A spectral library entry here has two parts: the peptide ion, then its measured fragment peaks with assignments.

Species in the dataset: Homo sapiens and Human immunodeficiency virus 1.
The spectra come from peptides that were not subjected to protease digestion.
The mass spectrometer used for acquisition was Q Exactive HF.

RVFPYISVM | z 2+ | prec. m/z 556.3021
84.081[5]
86.096[62] [imm L/I]
102.055[2]
104.053[15] [imm M]
120.081[6] [imm F]
129.091[2]
129.102[5]
131.070[2]
133.032[12]
136.076[6] [imm Y]
141.103[1]
150.059[38] [y1]
159.113[17] [int SV-CO]
183.113[16] [int IS-H2O]
187.108[19] [int SV]
201.123[3] [int IS]
233.129[2] [int PY-CO]
249.127[21] [y2]
256.177[2] [b2]
261.124[4] [int PY]
282.181[2]
336.159[2] [y3]
346.176[2]
375.250[3] [a3]
403.245[36] [b3]
443.229[11]
472.303[4] [a4]
500.298[21] [b4]
635.366[13] [a5]
663.361[100] [b5]
748.451[23] [a6]
776.446[32] [b6]
817.474[3]
833.466[2]
835.482[8] [a7]
845.467[96] [b7-H2O]
863.478[49] [b7]
916.543[2]
934.551[18] [a8]
962.546[12] [b8]
Estimated probability: 99%

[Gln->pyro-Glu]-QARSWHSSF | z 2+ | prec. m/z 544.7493
84.044[30] [a1]
84.081[81]
86.097[100]
102.055[9]
104.053[10]
110.071[39] [imm H]
120.081[39] [imm F]
129.102[91]
132.102[15]
136.076[59]
159.092[17] [imm W]
165.055[11]
166.086[21] [y1]
173.103[11]
175.072[14]
182.081[23]
201.124[14]
213.087[10]
233.150[9]
259.123[9]
263.139[29]
344.182[28]
573.940[11]
574.274[8]
612.289[12] [b5]
721.354[73] [a6]
749.348[56] [b6]
808.385[11] [a7]
818.367[19] [b7-H2O]
836.379[42] [b7]
841.515[23]
905.401[26] [b8-H2O]
923.412[11] [b8]
1052.470[12]
1070.480[29]
1087.566[27]
1088.492[47] [parent]
1122.573[83]
1154.544[15]
1251.561[17]
Estimated probability: 99%

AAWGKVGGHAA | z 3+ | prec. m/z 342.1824
72.081[24] [imm V]
84.081[46] [imm K-NH3]
86.097[100]
110.071[10] [imm H]
115.087[32] [a2]
129.102[33]
132.081[5]
132.102[46]
143.082[12] [b2]
159.092[19] [imm W]
161.092[4] [y2]
167.081[6]
170.060[6]
185.092[7]
186.124[5]
187.087[4]
187.960[5]
202.119[5]
381.208[6]
389.722[7]
412.194[8] [y5]
461.241[6]
466.257[4]
511.263[10] [y6]
567.341[4]
594.352[7]
677.352[6]
694.378[4]
696.380[19] [y8]
705.348[7]
722.372[5]
765.415[4]
779.417[7]
796.445[13]
850.492[7]
865.430[7] [y9-NH3]
867.520[15]
878.485[4]
882.458[6] [y9]
895.515[10]
Estimated probability: 95%

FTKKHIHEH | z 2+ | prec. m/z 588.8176
84.081[3] [imm K-NH3]
110.071[14] [imm H]
120.081[3] [imm F]
129.102[22]
156.077[27] [y1]
176.107[2]
221.128[5] [a2]
230.150[4] [int TK]
249.098[4]
249.123[3] [b2]
257.197[4] [int KK]
267.109[13] [y2-H2O]
285.119[9] [y2]
377.218[2] [b3]
422.178[13] [y3]
505.313[5] [b4]
517.251[3] [y4-H2O]
535.262[7] [y4]
624.361[6] [b5-H2O]
645.346[2]
672.320[18] [y5]
737.445[2] [b6-H2O]
755.456[6] [b6]
773.440[3]
800.415[14] [y6]
864.519[2] [a7]
874.503[3] [b7-H2O]
892.514[11] [b7]
928.510[18] [y7]
984.630[4]
993.561[3] [a8]
1003.545[6] [b8-H2O]
1011.549[2] [y8-H2O]
1021.557[21] [b8]
1029.557[9] [y8]
1039.568[16]
1130.621[3]
1140.606[3]
1158.616[23]
1176.625[100] [parent]
Estimated probability: 99%